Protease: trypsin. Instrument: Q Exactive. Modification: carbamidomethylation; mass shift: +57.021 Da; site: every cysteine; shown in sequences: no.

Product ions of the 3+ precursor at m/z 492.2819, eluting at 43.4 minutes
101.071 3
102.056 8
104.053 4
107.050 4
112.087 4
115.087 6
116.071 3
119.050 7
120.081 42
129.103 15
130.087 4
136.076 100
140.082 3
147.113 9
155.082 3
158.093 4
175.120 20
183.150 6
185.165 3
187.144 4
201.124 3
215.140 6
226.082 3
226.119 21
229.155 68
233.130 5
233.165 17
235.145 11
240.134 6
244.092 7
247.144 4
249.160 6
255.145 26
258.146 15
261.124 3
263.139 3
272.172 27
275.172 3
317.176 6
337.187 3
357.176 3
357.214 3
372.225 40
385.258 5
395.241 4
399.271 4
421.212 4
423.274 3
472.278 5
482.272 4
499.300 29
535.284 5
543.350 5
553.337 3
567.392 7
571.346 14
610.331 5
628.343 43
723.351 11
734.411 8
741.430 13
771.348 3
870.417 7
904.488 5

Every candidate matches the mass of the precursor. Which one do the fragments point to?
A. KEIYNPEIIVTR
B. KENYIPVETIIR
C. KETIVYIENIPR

C, i.e. KETIVYIENIPR. Matched b and y ions per candidate: 2 for A, 2 for B and 11 for C.

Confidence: 0.99
Peak assignments: imm. E (102.056), imm. R-NH3 (112.087), imm. Y (136.076), y1-NH3 (158.093), y1 (175.120), internal TI-CO (187.144), internal TI (215.140), internal EN-H2O (226.082), internal VY-CO (235.145), b2-H2O (240.134), internal EN (244.092), y2-NH3 (255.145), b2 (258.146), internal VY (263.139), y2 (272.172), internal IEN (357.176), y3 (385.258), b4 (472.278), y4-NH3 (482.272), y4 (499.300), a5 (543.350), b5-H2O (553.337), b5 (571.346), y5-H2O (610.331), y5 (628.343), b6 (734.411), y6 (741.430), y7 (904.488)